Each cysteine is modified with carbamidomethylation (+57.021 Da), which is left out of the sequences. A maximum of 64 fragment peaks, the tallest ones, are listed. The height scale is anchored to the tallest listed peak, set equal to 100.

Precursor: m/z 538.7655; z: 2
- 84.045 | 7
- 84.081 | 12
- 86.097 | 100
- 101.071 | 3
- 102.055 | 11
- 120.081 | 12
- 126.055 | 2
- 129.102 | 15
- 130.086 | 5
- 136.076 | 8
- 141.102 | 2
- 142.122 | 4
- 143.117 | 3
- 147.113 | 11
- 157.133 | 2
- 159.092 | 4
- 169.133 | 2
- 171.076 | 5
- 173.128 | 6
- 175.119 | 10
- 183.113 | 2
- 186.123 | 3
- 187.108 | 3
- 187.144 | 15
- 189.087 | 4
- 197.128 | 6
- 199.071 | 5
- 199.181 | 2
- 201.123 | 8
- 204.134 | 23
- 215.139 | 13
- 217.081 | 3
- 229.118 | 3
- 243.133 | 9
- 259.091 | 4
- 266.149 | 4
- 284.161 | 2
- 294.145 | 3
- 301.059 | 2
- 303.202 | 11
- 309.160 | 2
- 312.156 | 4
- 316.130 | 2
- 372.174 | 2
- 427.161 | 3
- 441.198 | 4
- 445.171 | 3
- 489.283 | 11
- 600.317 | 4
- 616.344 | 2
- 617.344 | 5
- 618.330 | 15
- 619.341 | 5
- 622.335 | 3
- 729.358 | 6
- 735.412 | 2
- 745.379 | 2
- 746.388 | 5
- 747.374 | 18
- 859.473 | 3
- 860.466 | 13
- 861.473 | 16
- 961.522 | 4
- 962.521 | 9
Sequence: ESLEEWVGK
How sure: firm, 99%
Intensity explained: 70%
Neutral mass: 1075.516 Da
Order not fixed by the main ion series: E1-S2
Peak labels: 84.045 is imm E-H2O, 84.081 is imm K-NH3, 86.097 is imm L/I, 102.055 is a1, 129.102 is y1-H2O, 130.086 is y1-NH3, 147.113 is y1, 159.092 is imm W, 173.128 is int. SL-CO, 183.113 is int. SL-H2O, 186.123 is y2-H2O, 187.108 is y2-NH3, 189.087 is a2, 199.071 is b2-H2O, 201.123 is int. SL, 204.134 is y2, 215.139 is int. LE-CO, 217.081 is b2, 243.133 is int. LE, 259.091 is int. EE, 303.202 is y3, 312.156 is b3-H2O, 316.130 is int. EW, 372.174 is int. LEE, 427.161 is int. EEW-H2O, 441.198 is b4-H2O, 445.171 is int. EEW, 489.283 is y4, 600.317 is y5-H2O, 618.330 is y5, 729.358 is y6-H2O, 747.374 is y6, 860.466 is y7

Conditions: Protease used: trypsin. Acquired on Q Exactive Plus with HCD.